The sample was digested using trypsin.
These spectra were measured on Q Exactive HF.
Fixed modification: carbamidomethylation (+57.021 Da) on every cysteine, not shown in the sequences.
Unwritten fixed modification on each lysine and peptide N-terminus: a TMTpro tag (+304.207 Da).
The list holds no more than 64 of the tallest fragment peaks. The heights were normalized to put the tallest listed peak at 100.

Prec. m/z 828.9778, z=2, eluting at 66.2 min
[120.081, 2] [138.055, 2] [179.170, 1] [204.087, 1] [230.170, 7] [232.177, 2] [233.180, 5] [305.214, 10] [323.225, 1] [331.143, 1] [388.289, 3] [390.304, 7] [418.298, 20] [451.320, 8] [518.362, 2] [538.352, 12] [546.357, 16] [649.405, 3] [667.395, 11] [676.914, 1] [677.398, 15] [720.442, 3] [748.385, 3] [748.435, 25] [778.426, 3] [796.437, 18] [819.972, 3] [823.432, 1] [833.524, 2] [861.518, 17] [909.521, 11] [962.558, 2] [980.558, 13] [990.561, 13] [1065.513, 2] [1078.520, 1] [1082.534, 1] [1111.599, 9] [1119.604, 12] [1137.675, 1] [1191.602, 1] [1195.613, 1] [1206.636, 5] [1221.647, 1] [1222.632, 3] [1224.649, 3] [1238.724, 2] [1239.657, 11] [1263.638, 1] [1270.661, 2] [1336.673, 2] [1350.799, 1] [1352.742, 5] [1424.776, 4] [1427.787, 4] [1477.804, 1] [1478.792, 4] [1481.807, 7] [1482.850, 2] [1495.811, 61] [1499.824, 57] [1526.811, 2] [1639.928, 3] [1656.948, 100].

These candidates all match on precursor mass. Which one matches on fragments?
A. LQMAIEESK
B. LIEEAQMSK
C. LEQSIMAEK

A - LQMAIEESK.

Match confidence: 99%
Explained peaks:
- prec, 1656.95
- b4, 748.44
- b1, 418.30
- y4, 796.44
- b5, 861.52
- b2, 546.36
- b3, 677.40
- b6, 990.56
- y6, 980.56
- b7, 1119.60
- y2, 538.35
- y5, 909.52
- y8, 1239.66
- y3, 667.40
- whole tag, 305.21
- y7, 1111.60
- y1, 451.32
- a1, 390.30
- b8, 1206.64
- a4, 720.44
- y8-NH3, 1222.63
- a3, 649.41
- y4-H2O, 778.43
- prec-H2O²⁺, 819.97
- a5, 833.52
- a2, 518.36
- y8-H2O, 1221.65
- internal QMA, 331.14